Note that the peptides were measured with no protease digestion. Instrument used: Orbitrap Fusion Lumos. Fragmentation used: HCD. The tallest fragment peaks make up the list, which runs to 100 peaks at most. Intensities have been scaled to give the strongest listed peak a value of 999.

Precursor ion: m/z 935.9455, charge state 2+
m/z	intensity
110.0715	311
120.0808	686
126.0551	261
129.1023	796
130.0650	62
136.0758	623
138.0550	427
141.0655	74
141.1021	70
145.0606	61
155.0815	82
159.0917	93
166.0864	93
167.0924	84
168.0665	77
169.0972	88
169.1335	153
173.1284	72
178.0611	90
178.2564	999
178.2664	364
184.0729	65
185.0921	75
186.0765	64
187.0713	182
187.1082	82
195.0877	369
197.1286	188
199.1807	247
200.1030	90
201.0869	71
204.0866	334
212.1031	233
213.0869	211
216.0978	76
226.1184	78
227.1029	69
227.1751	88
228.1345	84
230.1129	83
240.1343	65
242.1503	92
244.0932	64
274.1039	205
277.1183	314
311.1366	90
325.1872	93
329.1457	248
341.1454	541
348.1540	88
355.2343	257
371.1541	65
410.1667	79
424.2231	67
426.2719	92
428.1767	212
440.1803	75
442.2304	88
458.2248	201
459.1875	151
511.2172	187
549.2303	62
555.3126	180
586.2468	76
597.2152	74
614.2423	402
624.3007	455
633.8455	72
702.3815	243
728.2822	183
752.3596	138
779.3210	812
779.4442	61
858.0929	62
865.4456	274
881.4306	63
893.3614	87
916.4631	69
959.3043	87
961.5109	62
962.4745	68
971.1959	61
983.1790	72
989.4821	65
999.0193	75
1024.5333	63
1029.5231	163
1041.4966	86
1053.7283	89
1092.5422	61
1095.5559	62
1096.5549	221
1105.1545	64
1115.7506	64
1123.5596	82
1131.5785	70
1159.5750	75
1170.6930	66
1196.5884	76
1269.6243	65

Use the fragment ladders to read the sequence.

The precursor sits at m/z 935.9455 with charge 2+, so the neutral mass is 1869.876 Da.

y ions in order from the C-terminus, measured from water plus a proton (19.018):
y1 166.0864: +147.0686 = F
y(n) 779.3210: +613.2346 = an open gap
y(n) 893.3614: +114.0404 = N
Going from the last y ion to the whole peptide (MH+): 977.52 = an open gap

b series, reading in from the N-terminus, initial value a proton (1.007):
b2 227.1751: +226.1678 = maybe L/I + L/I
b3 355.2343: +128.0592 = Q
b4 426.2719: +71.0376 = A
b5 555.3126: +129.0407 = E
b6 702.3815: +147.0689 = F
b7 865.4456: +163.0641 = Y

Across the two ladders, b 865.4456 to the complement of y 893.3614: 113.08 = L/I

These steps get as far as <226.1678>QAEFYLN<613.2346>F, leaving the gaps open. Read L as L or I.

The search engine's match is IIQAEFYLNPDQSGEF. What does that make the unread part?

226.1678 = II (calculated 226.168)
613.2346 = PDQSGE (calculated 613.234)
Calculated mass 1869.878 Da; observed 1869.876 Da.

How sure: high
Assignments:
imm. F: 120.0808
imm. Y: 136.0758
y1: 166.0864
a2: 199.1807
b2: 227.1751
SGE internal: 274.1039
y2-H2O: 277.1183
QAE-H2O internal: 311.1366
LNP internal: 325.1872
QAE internal: 329.1457
PDQ internal: 341.1454
AEF internal: 348.1540
b3: 355.2343
FYL internal: 424.2231
b4: 426.2719
PDQS internal: 428.1767
EFY internal: 440.1803
IQAE internal: 442.2304
AEFY internal: 511.2172
y5-H2O: 549.2303
b5: 555.3126
PDQSGE internal: 614.2423
b6: 702.3815
y7: 779.3210
b7: 865.4456
y8: 893.3614
b8-NH3: 961.5109